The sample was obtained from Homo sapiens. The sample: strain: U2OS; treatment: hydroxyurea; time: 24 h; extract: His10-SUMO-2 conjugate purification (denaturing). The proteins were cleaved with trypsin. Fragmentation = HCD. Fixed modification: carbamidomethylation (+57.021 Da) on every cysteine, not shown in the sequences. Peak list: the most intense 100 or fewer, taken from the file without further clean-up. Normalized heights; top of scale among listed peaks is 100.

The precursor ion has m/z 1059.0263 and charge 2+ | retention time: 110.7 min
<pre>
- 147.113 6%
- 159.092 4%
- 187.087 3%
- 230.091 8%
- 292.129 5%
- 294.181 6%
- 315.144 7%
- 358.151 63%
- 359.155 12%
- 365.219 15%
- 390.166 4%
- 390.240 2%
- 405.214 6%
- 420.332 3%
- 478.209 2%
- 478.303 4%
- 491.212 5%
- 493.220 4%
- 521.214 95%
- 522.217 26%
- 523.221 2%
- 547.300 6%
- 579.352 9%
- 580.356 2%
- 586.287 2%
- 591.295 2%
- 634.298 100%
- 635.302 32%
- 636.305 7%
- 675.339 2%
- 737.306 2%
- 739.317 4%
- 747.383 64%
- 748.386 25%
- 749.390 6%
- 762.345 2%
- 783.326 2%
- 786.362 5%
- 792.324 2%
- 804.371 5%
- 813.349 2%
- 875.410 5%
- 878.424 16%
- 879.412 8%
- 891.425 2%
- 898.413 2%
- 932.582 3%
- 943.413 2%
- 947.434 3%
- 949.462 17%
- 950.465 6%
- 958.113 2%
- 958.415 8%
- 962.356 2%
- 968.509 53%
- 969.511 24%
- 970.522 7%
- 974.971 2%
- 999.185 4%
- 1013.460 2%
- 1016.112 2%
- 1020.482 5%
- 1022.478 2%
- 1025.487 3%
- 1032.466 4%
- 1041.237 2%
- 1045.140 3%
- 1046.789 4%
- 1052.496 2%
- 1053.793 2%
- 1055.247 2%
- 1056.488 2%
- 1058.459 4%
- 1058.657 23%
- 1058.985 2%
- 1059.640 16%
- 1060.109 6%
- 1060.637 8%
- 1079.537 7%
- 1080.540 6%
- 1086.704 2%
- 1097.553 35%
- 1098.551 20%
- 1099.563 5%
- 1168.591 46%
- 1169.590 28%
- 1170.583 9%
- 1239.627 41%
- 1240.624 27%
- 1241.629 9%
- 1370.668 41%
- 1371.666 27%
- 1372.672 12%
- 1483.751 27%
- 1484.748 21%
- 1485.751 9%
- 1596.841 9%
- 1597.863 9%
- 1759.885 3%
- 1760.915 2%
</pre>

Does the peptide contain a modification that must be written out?
Yes. Present: carbamylation on the N-terminus.

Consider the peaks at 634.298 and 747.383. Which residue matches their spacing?
Delta = 113.085; match: leucine or isoleucine (L/I) (residue mass 113.084).

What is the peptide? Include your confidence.
(carb)-WQYLLMAAEPYETIAFK
Chance of being right: 99%

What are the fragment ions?
147.11 → y1
159.09 → Imm-W
230.09 → b1
292.13 → QY internal
294.18 → y2
358.15 → b2
359.16 → b2+i
365.22 → y3
390.17 → EPY internal
390.24 → YLL internal
405.21 → QYL internal
478.30 → y4
491.21 → PYET internal
493.22 → a3
521.21 → b3
522.22 → b3+i
523.22 → b3+2i
579.35 → y5
580.36 → y5+i
634.30 → b4
635.30 → b4+i
636.31 → b4+2i
675.34 → PYETIA internal
747.38 → b5
748.39 → b5+i
749.39 → b5+2i
878.42 → b6
949.46 → b7
950.47 → b7+i
968.51 → y8
969.51 → y8+i
970.52 → y8+2i
1079.54 → y9-18
1080.54 → y9-18+i
1097.55 → y9
1098.55 → y9+i
1099.56 → y9+2i
1168.59 → y10
1169.59 → y10+i
1239.63 → y11
1240.62 → y11+i
1241.63 → y11+2i
1370.67 → y12
1371.67 → y12+i
1372.67 → y12+2i
1483.75 → y13
1484.75 → y13+i
1485.75 → y13+2i
1596.84 → y14
1759.89 → y15

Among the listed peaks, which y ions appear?
y1, y2, y3, y4, y5, y8, y9, y10, y11, y12, y13, y14 and y15.

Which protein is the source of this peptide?
Splicing factor 3A subunit 2 (SF3A2, Q15428), residues 166 to 182.

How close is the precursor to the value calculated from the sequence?
Using the theoretical m/z of 1059.0243, one obtains an error of +1.9 ppm.